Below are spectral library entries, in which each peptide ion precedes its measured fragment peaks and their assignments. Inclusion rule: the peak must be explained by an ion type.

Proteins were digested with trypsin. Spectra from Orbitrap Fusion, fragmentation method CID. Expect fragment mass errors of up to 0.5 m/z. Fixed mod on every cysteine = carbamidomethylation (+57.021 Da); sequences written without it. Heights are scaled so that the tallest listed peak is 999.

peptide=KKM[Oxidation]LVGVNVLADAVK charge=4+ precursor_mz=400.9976
• mz 308.96 intens 92 [b(5)^2 or y(6)^2]
• mz 317.27 intens 21 [y(3)]
• mz 367.06 intens 318 [b(10)^3]
• mz 432.25 intens 77 [y(4)]
• mz 433.19 intens 14 [y(4) 13C]
• mz 443.97 intens 238 [b(8)^2]
• mz 493.51 intens 999 [y(10)^2 or b(9)^2]
• mz 503.30 intens 636 [y(5)]
• mz 504.31 intens 269 [y(5) 13C]
• mz 549.99 intens 87 [b(10)^2]
• mz 616.39 intens 123 [y(6) or b(5)]
Estimated probability: 99%

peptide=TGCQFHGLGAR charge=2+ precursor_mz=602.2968
• mz 286.21 intens 46 [y(3)-NH3]
• mz 303.26 intens 181 [y(3)]
• mz 416.23 intens 99 [y(4)]
• mz 430.12 intens 195 [b(4)-NH3]
• mz 447.22 intens 88 [b(4)]
• mz 473.30 intens 926 [y(5)]
• mz 474.30 intens 311 [y(5) 13C]
• mz 523.54 intens 373 [y(9)^2]
• mz 551.77 intens 206 [y(10)^2]
• mz 577.29 intens 46 [b(5)-NH3]
• mz 593.52 intens 999 [prec-H2O^2]
• mz 610.35 intens 416 [y(6)]
• mz 611.30 intens 132 [y(6) 13C]
• mz 713.25 intens 54 [b(6)-H2O]
• mz 731.24 intens 198 [b(6)]
• mz 732.21 intens 93 [b(6) 13C]
• mz 757.43 intens 358 [y(7)]
• mz 758.41 intens 178 [y(7) 13C]
• mz 868.46 intens 56 [y(8)-NH3]
• mz 885.55 intens 264 [y(8)]
• mz 901.44 intens 158 [b(8)]
• mz 902.50 intens 74 [b(8) 13C]
• mz 1029.52 intens 73 [b(10)]
Estimated probability: 99%

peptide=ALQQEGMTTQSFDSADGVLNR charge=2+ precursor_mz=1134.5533
• mz 402.14 intens 161 [y(3)]
• mz 558.27 intens 772 [y(5)]
• mz 673.26 intens 674 [y(6)]
• mz 674.37 intens 285 [y(6) 13C]
• mz 744.50 intens 120 [y(7)]
• mz 758.32 intens 294 [b(7)]
• mz 831.43 intens 861 [y(8)]
• mz 832.49 intens 300 [y(8) 13C]
• mz 841.39 intens 129 [b(8)-H2O]
• mz 946.32 intens 552 [y(9)]
• mz 1070.54 intens 127 [b(10)-H2O]
• mz 1071.43 intens 479 [b(10)-NH3]
• mz 1093.50 intens 550 [y(10)]
• mz 1094.49 intens 302 [y(10) 13C]
• mz 1163.47 intens 355 [y(11)-NH3]
• mz 1164.52 intens 164 [y(11)-NH3 13C]
• mz 1180.65 intens 999 [y(11)]
• mz 1181.51 intens 746 [y(11) 13C]
• mz 1308.51 intens 122 [y(12)]
• mz 1409.72 intens 639 [y(13)]
• mz 1410.65 intens 264 [y(13) 13C]
• mz 1437.56 intens 417 [b(13)]
• mz 1510.70 intens 629 [y(14)]
• mz 1595.60 intens 120 [b(15)]
• mz 1682.68 intens 182 [a(16)]
• mz 1698.70 intens 442 [y(16)]
• mz 1749.77 intens 119 [b(17)-H2O]
• mz 1750.69 intens 191 [b(17)-NH3]
Estimated probability: 90%

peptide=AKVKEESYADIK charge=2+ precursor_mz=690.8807
• mz 260.08 intens 420 [y(2)]
• mz 281.05 intens 174 [b(3)-H2O]
• mz 427.34 intens 134 [b(4)]
• mz 556.34 intens 173 [b(5)]
• mz 825.52 intens 180 [y(7)]
• mz 954.41 intens 999 [y(8)]
• mz 955.53 intens 128 [y(8) 13C]
• mz 1006.62 intens 483 [b(9)]
• mz 1082.52 intens 678 [y(9)]
• mz 1121.60 intens 922 [b(10)]
• mz 1122.58 intens 718 [b(10) 13C]
• mz 1181.67 intens 151 [y(10)]
• mz 1182.66 intens 100 [y(10) 13C]
Estimated probability: 99%

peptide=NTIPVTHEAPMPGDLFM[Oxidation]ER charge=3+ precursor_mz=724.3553
• mz 216.16 intens 21 [b(2)]
• mz 329.22 intens 57 [b(3)]
• mz 490.95 intens 340 [y(8)^2]
• mz 596.39 intens 109 [b(11)^2]
• mz 598.22 intens 33 [y(4)]
• mz 604.91 intens 256 [y(10)^2]
• mz 883.52 intens 41 [y(7)]
• mz 884.49 intens 21 [y(7) 13C]
• mz 892.46 intens 21 [b(8)]
• mz 922.14 intens 999 [y(16)^2]
• mz 963.49 intens 93 [b(9)]
• mz 980.45 intens 216 [y(8)]
• mz 981.51 intens 122 [y(8) 13C]
• mz 1191.62 intens 50 [b(11)]
Estimated probability: 99%